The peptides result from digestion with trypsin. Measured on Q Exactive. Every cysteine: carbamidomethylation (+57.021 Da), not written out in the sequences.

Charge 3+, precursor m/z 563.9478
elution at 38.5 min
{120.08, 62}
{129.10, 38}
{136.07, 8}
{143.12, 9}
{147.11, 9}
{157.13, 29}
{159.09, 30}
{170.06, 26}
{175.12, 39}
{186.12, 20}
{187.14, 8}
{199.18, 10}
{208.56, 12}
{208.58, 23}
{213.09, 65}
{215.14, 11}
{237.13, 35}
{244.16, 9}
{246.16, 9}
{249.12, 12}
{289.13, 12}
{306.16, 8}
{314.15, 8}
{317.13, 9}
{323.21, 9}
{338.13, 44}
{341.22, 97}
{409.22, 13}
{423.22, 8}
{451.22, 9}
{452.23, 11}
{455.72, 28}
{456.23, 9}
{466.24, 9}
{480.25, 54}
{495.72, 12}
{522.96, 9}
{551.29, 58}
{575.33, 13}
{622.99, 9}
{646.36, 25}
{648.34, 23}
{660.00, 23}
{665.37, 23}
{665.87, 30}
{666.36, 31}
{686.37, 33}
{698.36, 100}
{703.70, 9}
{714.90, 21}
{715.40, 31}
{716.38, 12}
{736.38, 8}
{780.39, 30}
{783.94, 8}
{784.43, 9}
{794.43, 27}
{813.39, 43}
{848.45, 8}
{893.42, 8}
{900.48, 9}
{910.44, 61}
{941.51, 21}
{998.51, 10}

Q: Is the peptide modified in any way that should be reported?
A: No modifications to list.

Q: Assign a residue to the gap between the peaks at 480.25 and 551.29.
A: The observed gap, 71.04, agrees with the residue mass of alanine (A), 71.04.

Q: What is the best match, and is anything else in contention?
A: VHGTGLTNPDFAAYAR
How sure: 99%
Lower-ranked matches: -

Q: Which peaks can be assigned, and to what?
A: 175.12 is y1; 246.16 is y2; 409.22 is y3; 480.25 is y4; 551.29 is y5; 698.36 is y6; 813.39 is y7; 910.44 is y8; 455.72 is y8++; 237.13 is b2; 452.23 is b5; 666.36 is b7; 780.39 is b8; 893.42 is y8-NH3; 648.34 is b7-H2O; 187.14 is LT-CO internal; 213.09 is PD internal; 215.14 is LT internal; 120.08 is immonium F; 136.07 is immonium Y